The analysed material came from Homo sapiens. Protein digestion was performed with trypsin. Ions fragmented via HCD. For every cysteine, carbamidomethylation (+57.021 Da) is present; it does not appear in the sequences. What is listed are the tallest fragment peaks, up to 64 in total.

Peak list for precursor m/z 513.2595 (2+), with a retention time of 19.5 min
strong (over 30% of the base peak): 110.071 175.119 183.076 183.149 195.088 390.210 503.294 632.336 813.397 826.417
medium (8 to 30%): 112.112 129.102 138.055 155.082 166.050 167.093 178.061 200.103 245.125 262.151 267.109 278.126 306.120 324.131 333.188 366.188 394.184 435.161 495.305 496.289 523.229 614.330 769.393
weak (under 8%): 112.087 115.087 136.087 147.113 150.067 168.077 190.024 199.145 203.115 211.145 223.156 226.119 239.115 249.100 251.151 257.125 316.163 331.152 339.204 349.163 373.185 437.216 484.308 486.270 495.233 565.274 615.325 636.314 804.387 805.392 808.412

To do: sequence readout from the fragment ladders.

A precursor at m/z 513.2595 with charge 2+ means a neutral mass of 1024.504 Da.

The y series goes from the C-terminus, and its starting value is water plus a proton (19.018):
y1 175.119: +156.101 = R
y2 262.151: +87.032 = S
y3 333.188: +71.037 = A
y4 390.210: +57.022 = G
y5 503.294: +113.084 = L/I
y6 632.336: +129.042 = E
y7 769.393: +137.057 = H
y8 826.417: +57.024 = G
Remaining mass between the last y ion and MH+: 199.09 = a gap (could be A + Q, in either order)

b ions read from the N-terminal end; the starting point is a proton (1.007):
b2 200.103: +199.096 = a gap (could be A + Q, in either order)
b3 257.125: +57.022 = G
b4 394.184: +137.059 = H
b5 523.229: +129.045 = E
b6 636.314: +113.085 = L/I

So far the sequence reads [gap 199.096]GHELGASR, with masses in place of the unread parts. L is written for L/I.

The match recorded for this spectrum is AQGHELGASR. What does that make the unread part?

199.096 Da is AQ, whose residues add up to 199.096.
Peptide mass: 1024.505 Da (calculated).

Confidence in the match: very high, 99%
Assigned peaks: 110.071 = H immonium; 112.087 = R-NH3 immonium; 167.093 = int(GH-CO); 175.119 = y1; 183.076 = b2-NH3; 195.088 = int(GH); 200.103 = b2; 239.115 = b3-H2O; 245.125 = y2-NH3; 249.100 = int(HE-H2O); 257.125 = b3; 262.151 = y2; 267.109 = int(HE); 306.120 = int(GHE-H2O); 316.163 = y3-NH3; 324.131 = int(GHE); 333.188 = y3; 366.188 = a4; 373.185 = y4-NH3; 390.210 = y4; 394.184 = b4; 437.216 = int(GHEL); 486.270 = y5-NH3; 495.233 = a5; 503.294 = y5; 523.229 = b5; 614.330 = y6-H2O; 632.336 = y6; 636.314 = b6; 769.393 = y7; 808.412 = y8-H2O; 826.417 = y8